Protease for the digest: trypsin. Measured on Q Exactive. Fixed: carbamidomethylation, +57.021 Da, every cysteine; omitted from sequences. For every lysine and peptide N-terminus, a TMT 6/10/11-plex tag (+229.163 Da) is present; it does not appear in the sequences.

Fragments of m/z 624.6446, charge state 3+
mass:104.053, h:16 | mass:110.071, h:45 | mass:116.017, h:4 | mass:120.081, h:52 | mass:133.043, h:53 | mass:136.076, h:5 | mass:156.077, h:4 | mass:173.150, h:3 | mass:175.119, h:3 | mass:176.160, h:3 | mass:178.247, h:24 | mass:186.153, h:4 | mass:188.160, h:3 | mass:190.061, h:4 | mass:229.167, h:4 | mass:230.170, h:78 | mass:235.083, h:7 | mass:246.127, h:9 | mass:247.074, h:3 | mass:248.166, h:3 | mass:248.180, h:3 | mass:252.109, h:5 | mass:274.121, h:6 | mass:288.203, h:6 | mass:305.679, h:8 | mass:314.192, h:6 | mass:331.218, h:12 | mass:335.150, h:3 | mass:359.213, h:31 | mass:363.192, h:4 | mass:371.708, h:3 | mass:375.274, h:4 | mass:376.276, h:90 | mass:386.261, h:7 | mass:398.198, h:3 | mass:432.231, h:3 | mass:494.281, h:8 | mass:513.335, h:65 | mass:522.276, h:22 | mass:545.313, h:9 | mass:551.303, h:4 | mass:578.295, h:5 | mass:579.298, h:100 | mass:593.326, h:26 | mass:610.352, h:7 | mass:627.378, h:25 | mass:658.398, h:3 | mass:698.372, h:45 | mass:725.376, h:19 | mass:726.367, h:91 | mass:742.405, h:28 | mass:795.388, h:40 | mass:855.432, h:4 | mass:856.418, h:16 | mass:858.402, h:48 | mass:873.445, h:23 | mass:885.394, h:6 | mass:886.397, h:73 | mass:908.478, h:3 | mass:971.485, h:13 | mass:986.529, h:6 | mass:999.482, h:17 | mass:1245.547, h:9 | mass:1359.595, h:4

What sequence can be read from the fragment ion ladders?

Precursor m/z = 624.6446, charge = 3+, neutral mass = 1870.912 Da.

Here is the y series, read from the C-terminus and starting from water plus a proton (19.018):
y1 376.276: +357.258 = K(+229.16)
y2 513.335: +137.059 = H
y3 627.378: +114.043 = N
y4 742.405: +115.027 = D
y5 873.445: +131.040 = M
y6 986.529: +113.084 = L/I
Going from the last y ion to the whole peptide (MH+): 885.39 = a gap, left open

b-ion series, N-terminus onward, starting at 1.007 (a proton):
b1 359.213: +358.206 = E with the terminal +229.16
b2 522.276: +163.063 = Y
b3 579.298: +57.022 = G
b4 726.367: +147.069 = F
b5 886.397: +160.030 = C(+57.02)
b6 999.482: +113.085 = L/I
b8 1245.547: +246.065 = possibly D + M
b9 1359.595: +114.048 = N
Remainder from the last b ion to MH+ minus water: 494.31 = possibly H + K(+229.16)

The peptide assignment is EYGFCIMDNHK, for which the calculated mass is 1870.911 Da. Caveat: nothing in these steps tells L from I.

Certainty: confident
Labelled peaks: [(376.276, "y1"), (513.335, "y2"), (627.378, "y3"), (314.192, "y3^2"), (742.405, "y4"), (371.708, "y4^2"), (873.445, "y5"), (986.529, "y6"), (359.213, "b1"), (522.276, "b2"), (579.298, "b3"), (726.367, "b4"), (886.397, "b5"), (999.482, "b6"), (1245.547, "b8"), (1359.595, "b9"), (610.352, "y3-17"), (305.679, "y3-17^2"), (725.376, "y4-17"), (363.192, "y4-17^2"), (855.432, "y5-18"), (856.418, "y5-17"), (331.218, "a1"), (494.281, "a2"), (551.303, "a3"), (698.372, "a4"), (858.402, "a5"), (971.485, "a6"), (246.127, "int CI-28"), (247.074, "int MD"), (252.109, "int NH"), (274.121, "int CI"), (104.053, "imm. M"), (110.071, "imm. H"), (120.081, "imm. F"), (133.043, "imm. C(cam)"), (136.076, "imm. Y"), (230.170, "tag ion")]